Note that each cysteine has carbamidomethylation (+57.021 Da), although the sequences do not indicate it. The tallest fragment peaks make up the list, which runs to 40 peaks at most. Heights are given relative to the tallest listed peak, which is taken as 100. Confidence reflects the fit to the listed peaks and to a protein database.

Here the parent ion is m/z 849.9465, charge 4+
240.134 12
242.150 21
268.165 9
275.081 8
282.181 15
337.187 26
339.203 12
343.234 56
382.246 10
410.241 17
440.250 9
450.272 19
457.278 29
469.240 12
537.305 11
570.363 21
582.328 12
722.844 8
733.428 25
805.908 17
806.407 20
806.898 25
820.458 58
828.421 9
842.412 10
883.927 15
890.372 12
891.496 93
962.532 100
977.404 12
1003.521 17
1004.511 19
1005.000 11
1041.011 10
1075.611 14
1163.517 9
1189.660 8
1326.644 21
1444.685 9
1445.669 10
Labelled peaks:
240.13,internal APA
242.15,b3
268.17,internal PGL
282.18,internal IAP
337.19,internal APAP
339.20,b4
343.23,y3
382.25,a5
410.24,b5
440.25,y4-NH3
450.27,internal PAPAL
457.28,y4
469.24,internal PGLSN
537.31,internal PAPALS
570.36,y5
582.33,internal PGLSNL
733.43,y6
820.46,y7
891.50,y8
962.53,y9
1075.61,y10
1189.66,b13
Match: GIAPAPALSVSPQNNHSPDPGLSNLAASYLNPVK (90%)
Chemical formula: C150H238N42O48
Calculated mass: 3395.7474 Da
Organism: Homo sapiens
Precursor neutral mass: 3395.757 Da

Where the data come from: The sample was sourced from Homo sapiens. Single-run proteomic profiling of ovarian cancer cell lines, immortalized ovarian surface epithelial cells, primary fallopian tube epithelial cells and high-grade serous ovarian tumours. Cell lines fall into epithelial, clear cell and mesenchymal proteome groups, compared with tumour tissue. The sample: material: cell line; strain: OVCAR5. enzyme=trypsin. Peptide fragmentation: HCD.